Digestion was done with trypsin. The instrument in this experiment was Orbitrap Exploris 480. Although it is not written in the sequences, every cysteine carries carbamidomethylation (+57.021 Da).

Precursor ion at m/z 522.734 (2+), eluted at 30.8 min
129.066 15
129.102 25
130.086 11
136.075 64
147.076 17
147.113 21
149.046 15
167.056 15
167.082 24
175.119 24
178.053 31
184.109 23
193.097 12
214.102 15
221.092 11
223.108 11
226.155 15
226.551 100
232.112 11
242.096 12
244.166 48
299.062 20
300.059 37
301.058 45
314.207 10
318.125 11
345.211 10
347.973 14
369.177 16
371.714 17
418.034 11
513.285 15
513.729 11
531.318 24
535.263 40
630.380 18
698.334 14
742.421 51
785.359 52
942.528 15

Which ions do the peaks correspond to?
Imm-Y = 136.075 | y1 = 175.119 | a2 = 232.112 | b2-18 = 242.096 | y2-17 = 318.125 | precursor-18(2+) = 513.729 | y4 = 535.263 | y5 = 698.334 | y6 = 785.359

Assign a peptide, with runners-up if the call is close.
QMSYSLCR (confident)

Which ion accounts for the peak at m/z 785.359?
m/z 785.359 = y6; the last 6 residues (SYSLCR), charge 1+.

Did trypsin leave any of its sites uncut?
No missed cleavages.

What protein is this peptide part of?
Mitochondrial carrier (DAEQUDRAFT_724428, A0A165RRI4, Daedalea quercina), residues 89 to 96 (shared; other genes: 1).

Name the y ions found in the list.
y1, y4, y5 and y6.